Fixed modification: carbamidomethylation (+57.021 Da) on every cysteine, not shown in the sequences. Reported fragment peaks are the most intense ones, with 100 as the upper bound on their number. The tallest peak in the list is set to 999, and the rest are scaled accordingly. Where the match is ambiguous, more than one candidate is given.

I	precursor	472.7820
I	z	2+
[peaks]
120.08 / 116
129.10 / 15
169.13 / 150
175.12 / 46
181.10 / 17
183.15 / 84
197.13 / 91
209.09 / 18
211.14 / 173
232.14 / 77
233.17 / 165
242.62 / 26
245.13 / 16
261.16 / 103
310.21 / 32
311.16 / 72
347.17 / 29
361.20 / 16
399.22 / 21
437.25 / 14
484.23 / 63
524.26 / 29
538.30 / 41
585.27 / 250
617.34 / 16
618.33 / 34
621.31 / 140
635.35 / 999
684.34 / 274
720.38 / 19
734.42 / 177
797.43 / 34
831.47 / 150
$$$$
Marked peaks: 169.13 [internal PV-CO], 175.12 [y1], 183.15 [a2], 197.13 [internal PV], 211.14 [b2], 310.21 [b3], 437.25 [y3], 538.30 [y4], 617.34 [y5-H2O], 618.33 [y5-NH3], 635.35 [y5], 734.42 [y6], 831.47 [y7]
Likeliest peptide: LPVPTYVR
Certainty: good
Alternatives: PLVPYSIR (speculative)
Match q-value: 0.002; From protein: Cytochrome c oxidase assembly protein COX11, mitochondrial (LOC113498127, A0A7E5VZT4); Organism: Trichoplusia ni; Residues whose order the peaks leave open: Y6-V7

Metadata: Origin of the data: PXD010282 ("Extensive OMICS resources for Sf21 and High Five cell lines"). Organisms in this study: Spodoptera frugiperda and Trichoplusia ni. Sample details: strain: High Five; material: cells; extract: tryptic peptides, high pH reversed-phase prefractionated; method: MaxQuant Andromeda peak list, HCD FTMS. Enzyme: trypsin. Where isotope peaks gave a fragment's charge, it was converted to its singly charged m/z.